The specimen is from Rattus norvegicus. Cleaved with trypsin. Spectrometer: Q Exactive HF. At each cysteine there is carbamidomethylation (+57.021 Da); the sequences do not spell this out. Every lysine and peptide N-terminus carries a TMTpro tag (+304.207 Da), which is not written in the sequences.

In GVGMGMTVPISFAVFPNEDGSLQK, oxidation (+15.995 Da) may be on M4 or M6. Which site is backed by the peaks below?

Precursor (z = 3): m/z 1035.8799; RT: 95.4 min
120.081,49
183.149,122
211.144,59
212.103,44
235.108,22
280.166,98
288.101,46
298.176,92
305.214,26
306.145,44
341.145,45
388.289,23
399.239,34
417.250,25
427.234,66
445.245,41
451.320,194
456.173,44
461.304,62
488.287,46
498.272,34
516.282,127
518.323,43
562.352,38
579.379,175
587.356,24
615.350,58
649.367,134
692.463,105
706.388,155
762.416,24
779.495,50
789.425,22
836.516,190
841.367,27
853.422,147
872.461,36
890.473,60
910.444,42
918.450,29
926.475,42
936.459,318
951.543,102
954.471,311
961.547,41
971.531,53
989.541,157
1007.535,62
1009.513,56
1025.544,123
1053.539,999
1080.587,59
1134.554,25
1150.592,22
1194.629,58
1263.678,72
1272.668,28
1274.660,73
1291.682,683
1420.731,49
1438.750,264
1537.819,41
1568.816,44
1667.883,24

M6 bears the modification, and the peptide is GVGMGM[Oxidation]TVPISFAVFPNEDGSLQK. Checked against b(4) at 649.367 and b(5) at 706.388: M6 fits, no fit for M4.

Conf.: very high, 99%
Identified fragments: 120.081 is imm(F), 183.149 is internal PI-CO, 211.144 is internal PI, 212.103 is internal PN, 235.108 is internal SF, 280.166 is internal TVP-H2O, 298.176 is internal TVP, 305.214 is cleaved tag, 306.145 is internal SFA, 341.145 is internal PNE, 445.245 is internal PISF, 451.320 is y(1), 456.173 is internal PNED, 461.304 is b(2), 516.282 is internal PISFA, 518.323 is b(3), 562.352 is y(2)-NH3, 579.379 is y(2), 615.350 is internal PISFAV, 649.367 is b(4), 692.463 is y(3), 706.388 is b(5), 779.495 is y(4), 789.425 is b(6)-CH4SO, 836.516 is y(5), 853.422 is b(6), 890.473 is b(7)-CH4SO, 926.475 is a(7), 936.459 is b(7)-H2O, 951.543 is y(6), 954.471 is b(7), 989.541 is b(8)-CH4SO, 1025.544 is a(8), 1053.539 is b(8), 1080.587 is y(7), 1150.592 is b(9), 1194.629 is y(8), 1263.678 is b(10), 1274.660 is y(9)-NH3, 1291.682 is y(9), 1420.731 is y(10)-H2O, 1438.750 is y(10), 1537.819 is y(11), 1568.816 is b(13), 1667.883 is b(14)